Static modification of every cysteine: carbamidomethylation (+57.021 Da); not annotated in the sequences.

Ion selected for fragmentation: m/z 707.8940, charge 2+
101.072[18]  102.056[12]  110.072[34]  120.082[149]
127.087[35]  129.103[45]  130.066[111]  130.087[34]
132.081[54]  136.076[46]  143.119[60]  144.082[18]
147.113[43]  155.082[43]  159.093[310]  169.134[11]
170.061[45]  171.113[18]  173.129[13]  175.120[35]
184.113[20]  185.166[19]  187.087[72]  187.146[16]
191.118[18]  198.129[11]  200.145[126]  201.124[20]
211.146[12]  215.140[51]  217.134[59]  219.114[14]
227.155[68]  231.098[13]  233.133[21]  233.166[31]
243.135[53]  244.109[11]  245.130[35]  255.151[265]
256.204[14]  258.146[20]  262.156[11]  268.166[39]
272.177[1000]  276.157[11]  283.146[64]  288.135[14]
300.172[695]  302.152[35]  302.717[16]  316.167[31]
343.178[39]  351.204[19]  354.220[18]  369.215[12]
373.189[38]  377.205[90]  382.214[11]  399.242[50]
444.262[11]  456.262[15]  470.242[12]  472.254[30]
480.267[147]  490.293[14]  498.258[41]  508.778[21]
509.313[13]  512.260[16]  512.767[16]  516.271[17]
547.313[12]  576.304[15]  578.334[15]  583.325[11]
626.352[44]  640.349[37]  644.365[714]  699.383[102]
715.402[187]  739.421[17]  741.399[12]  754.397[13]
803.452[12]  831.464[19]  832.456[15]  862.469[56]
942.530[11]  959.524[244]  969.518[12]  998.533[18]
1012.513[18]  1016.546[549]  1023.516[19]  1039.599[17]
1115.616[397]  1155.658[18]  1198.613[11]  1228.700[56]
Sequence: WLVGPFAPGITEK (confidence 0.99)
Modifications: none | Molecular formula: C69H103N15O17 | Error: +5.5 ppm | Backbone bonds with an ion: 12 of 12 | Source protein: Perilipin-3 (PLIN3, O60664) | Position in protein: 416-428
Marked peaks:
- Imm-E, 102.056
- Imm-F, 120.082
- internal GP-CO, 127.087
- y1-H2O, 129.103
- y1-NH3, 130.087
- internal GI-CO, 143.119
- y1, 147.113
- internal GP, 155.082
- Imm-W, 159.093
- internal GI, 171.113
- internal IT-CO, 187.146
- internal FA-CO, 191.118
- internal IT, 215.140
- internal PF-CO, 217.134
- internal FA, 219.114
- internal TE, 231.098
- internal PF, 245.130
- y2-H2O, 258.146
- internal PGI, 268.166
- a2, 272.177
- y2, 276.157
- b2, 300.172
- internal GPF, 302.152
- internal PFA, 316.167
- internal PGIT, 369.215
- internal GPFA, 373.189
- y3, 377.205
- b3, 399.242
- b4, 456.262
- internal PFAPG, 470.242
- y9²⁺, 480.267
- y4, 490.293
- internal PGITE, 498.258
- y10²⁺, 508.778
- y5, 547.313
- internal PFAPGI, 583.325
- y6-H2O, 626.352
- y6, 644.365
- precursor-NH3²⁺, 699.383
- y7, 715.402
- y8, 862.469
- y9, 959.524
- y10-H2O, 998.533
- y10, 1016.546
- y11, 1115.616
- y12, 1228.700

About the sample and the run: This one is from Homo sapiens. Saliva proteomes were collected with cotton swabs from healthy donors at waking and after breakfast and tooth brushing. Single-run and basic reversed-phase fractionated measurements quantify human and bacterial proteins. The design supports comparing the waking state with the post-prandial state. Sample details: material: saliva; clinical group: healthy; fraction: 1. Fragmentation used: HCD.